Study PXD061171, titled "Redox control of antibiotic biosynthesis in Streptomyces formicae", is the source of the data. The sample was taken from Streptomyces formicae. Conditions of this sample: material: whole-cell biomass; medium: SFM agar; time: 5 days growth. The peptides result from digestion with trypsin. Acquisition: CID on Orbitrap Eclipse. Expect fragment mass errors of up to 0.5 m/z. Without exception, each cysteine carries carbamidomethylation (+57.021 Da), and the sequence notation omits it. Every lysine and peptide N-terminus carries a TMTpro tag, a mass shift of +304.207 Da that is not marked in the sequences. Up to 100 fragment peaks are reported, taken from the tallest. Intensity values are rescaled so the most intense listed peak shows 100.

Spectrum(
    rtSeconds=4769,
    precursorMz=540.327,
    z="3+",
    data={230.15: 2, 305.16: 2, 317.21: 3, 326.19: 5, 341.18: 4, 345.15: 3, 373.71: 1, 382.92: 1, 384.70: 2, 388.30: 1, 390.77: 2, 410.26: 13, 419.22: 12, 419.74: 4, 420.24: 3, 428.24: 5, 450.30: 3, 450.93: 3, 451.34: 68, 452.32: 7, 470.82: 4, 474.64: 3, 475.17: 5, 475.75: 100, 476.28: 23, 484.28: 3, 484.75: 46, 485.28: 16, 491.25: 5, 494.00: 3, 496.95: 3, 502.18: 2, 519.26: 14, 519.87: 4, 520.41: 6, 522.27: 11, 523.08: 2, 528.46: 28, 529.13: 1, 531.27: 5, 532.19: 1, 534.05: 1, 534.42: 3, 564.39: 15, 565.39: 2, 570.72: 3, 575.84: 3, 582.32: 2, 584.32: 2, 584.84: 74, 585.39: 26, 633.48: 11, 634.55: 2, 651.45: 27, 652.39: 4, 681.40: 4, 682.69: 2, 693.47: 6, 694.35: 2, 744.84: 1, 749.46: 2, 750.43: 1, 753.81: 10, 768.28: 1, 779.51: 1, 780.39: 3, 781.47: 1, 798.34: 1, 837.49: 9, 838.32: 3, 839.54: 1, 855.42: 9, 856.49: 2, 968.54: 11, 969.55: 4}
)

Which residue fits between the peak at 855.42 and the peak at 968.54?
The two peaks differ by 113.12; this matches leucine or isoleucine (L/I), residue mass 113.08.

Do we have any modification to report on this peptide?
No modifications to list.

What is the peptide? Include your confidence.
NYVSSLLSK
Estimated confidence: 0.95
Runners-up: none close

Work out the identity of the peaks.
475.75 is b6-H2O^2+; 584.84 is b8^2+; 451.34 is y1; 484.75 is b6^2+; 651.45 is y3; 564.39 is b2-H2O; 519.26 is y7^2+; 419.22 is b1; 633.48 is y3-H2O; 968.54 is b6; 837.49 is b5-H2O; 855.42 is b5; 452.32 is y1 isotope; 428.24 is b5^2+; 326.19 is y3^2+; 969.55 is b6 isotope; 652.39 is y3 isotope; 681.40 is b3; 575.84 is b8-H2O^2+; 838.32 is b5-H2O isotope; 634.55 is y3-H2O isotope; 856.49 is b5 isotope

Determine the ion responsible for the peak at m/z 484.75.
The peak at m/z 484.75 is the ion b6^2+, which here means the first 6 residues (NYVSSL), charge 2+.